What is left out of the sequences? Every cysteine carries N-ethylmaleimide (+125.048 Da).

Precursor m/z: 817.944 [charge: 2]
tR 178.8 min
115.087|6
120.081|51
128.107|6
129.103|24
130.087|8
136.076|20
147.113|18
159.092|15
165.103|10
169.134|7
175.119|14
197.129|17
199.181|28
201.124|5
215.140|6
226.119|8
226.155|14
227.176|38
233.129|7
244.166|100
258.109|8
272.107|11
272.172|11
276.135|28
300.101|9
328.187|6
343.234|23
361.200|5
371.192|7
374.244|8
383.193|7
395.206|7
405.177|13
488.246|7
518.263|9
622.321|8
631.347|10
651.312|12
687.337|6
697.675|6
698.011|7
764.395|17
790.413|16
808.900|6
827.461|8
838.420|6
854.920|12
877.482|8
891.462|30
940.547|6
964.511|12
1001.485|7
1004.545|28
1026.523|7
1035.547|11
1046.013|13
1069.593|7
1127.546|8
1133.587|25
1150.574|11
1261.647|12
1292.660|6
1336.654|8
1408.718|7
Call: LLFQELTSM(+15.99)NVVPK [0.99]
Chemical formula: C74H123N17O22S | Bond coverage: 9 of 13 | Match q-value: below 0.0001 | Protein match: DNA-directed RNA polymerase III subunit RPC2 (Polr3B, P25167) | Position in protein: 1118-1131 | Stretches of unproven order: S8-V11
Peak assignments: y(1) at 147.113, y(2) at 244.166, y(3) at 343.234, y(7) at 790.413, y(8) at 891.462, y(9) at 1004.545, y(10) at 1133.587, y(11) at 1261.647, y(12) at 1408.718, b(2) at 227.176, b(3) at 374.244, b(5) at 631.347, b(11) at 1292.660, y(1)-18 at 129.103, y(1)-17 at 130.087, y(2)-18 at 226.155, y(9)-64 at 940.547, y(10)-64 at 1069.593, y(11)-18(2+) at 622.321, b(7)-18 at 827.461, a(2) at 199.181, int. VP-28 at 169.134, int. VP at 197.129, int. LT at 215.140, int. QE at 258.109, int. FQ at 276.135, int. QEL at 371.192, int. FQE at 405.177, int. LFQE at 518.263, imm F at 120.081

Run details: The sample was obtained from Drosophila melanogaster. Protease used: trypsin. Run on Q Exactive Plus, fragmented with HCD.